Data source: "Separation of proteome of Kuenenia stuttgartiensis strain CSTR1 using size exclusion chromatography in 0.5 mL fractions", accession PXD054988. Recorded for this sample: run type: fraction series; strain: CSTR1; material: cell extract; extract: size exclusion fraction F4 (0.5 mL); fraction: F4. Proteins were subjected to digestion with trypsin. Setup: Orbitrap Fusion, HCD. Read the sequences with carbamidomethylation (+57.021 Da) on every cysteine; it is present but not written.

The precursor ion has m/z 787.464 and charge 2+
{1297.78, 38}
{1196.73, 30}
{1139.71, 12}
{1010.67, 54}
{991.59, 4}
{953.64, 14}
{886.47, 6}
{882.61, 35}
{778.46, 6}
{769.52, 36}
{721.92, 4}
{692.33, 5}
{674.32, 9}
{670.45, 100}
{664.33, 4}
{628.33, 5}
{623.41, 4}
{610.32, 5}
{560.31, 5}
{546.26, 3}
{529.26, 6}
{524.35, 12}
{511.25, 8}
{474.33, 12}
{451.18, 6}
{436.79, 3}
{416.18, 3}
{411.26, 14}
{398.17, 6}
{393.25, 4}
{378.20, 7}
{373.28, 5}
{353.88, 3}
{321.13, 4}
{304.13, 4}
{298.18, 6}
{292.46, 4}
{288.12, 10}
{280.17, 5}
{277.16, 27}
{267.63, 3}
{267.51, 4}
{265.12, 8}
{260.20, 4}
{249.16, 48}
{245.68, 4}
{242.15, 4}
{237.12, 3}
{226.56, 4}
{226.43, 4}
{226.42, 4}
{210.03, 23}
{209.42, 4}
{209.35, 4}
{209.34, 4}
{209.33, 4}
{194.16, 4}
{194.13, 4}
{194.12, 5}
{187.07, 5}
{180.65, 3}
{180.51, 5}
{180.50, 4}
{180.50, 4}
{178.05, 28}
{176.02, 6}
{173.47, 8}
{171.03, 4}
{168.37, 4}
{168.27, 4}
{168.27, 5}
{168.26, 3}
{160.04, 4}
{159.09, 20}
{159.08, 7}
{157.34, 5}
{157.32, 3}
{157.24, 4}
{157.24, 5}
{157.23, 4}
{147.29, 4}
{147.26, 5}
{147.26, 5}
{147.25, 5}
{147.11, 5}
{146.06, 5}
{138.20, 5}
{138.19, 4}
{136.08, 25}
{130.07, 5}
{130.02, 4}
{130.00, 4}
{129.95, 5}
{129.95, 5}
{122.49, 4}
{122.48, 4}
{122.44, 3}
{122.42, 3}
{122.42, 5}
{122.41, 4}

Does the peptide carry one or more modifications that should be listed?
No, nothing to report.

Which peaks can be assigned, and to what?
y1 +K 147.11
y2 +I 260.20
y3 +L 373.28
y4 +T 474.33
y6 +PV 670.45
y7 +V 769.52
y8 +L 882.61
y9 +A 953.64
y10 +G 1010.67
y11 +E 1139.71
y12 +G 1196.73
y13 +T 1297.78
b2 +IY 277.16
b3 +T 378.20
b7 692.33
y14-H2O(2+) 721.92
b5-H2O 546.26
b7-H2O 674.32
b9-H2O 886.47
a2 249.16
a7 664.33
parent-H2O(2+) 778.46
int. TG 159.08
int. GE 187.07
int. YT-CO 237.12
int. GAL 242.15
int. YT 265.12
int. PVT-H2O 280.17
int. TGE 288.12
int. PVT 298.18
int. PVTL 411.26
int. YTGE 451.18
int. PVTLI 524.35
Imm-Y 136.08

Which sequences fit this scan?
  IYTGEGALVPVTLIK, 99%

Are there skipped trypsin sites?
No, none.

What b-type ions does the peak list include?
b2, b3 and b7.

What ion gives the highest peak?
Ion y6 is the peak at m/z 670.45: the last 6 residues (PVTLIK), charge 1+.

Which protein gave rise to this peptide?
Large ribosomal subunit protein uL3 (rplC, A0A2C9CKH7, Kuenenia stuttgartiensis), residues 15 to 29.